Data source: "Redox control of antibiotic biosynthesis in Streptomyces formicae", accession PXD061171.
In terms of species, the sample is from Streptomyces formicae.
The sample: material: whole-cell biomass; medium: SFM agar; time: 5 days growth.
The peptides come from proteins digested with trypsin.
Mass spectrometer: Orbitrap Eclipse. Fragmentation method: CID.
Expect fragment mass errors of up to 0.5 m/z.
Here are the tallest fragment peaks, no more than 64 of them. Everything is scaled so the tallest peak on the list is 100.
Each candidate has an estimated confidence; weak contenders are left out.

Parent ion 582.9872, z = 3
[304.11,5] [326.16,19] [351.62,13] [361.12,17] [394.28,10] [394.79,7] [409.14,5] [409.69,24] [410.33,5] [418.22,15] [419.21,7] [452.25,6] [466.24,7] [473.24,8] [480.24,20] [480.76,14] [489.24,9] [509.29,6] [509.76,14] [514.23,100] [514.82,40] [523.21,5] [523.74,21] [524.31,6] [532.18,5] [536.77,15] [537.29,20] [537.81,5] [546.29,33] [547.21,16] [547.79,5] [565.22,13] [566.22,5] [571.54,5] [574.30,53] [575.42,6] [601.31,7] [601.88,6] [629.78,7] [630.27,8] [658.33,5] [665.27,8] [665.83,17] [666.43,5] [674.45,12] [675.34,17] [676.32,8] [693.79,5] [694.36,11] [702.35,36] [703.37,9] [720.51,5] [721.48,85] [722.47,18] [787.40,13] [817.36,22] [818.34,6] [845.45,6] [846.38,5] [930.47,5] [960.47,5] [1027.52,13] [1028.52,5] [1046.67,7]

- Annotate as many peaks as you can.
  361.12 -> y(2), 394.79 -> y(7)^2, 418.22 -> y(3), 480.24 -> b(8)^2, 489.24 -> y(4), 514.23 -> b(3)-18, 536.77 -> b(9)^2, 546.29 -> y(5), 547.21 -> y(5) iso1, 601.31 -> b(10)^2, 658.33 -> y(6)-17, 665.83 -> b(12)^2, 674.45 -> b(5), 675.34 -> y(6), 676.32 -> y(6) iso1, 694.36 -> b(13)^2, 787.40 -> b(14)^2 or b(6), 845.45 -> y(8), 960.47 -> y(9)

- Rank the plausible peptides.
  (tmtpro)-AVGAALDGLEGAGWR (prob. 99%)

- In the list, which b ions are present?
  b5, b8, b9, b10, b12 and b13.

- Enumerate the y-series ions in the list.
  y2, y3, y4, y5, y6, y7, y8 and y9.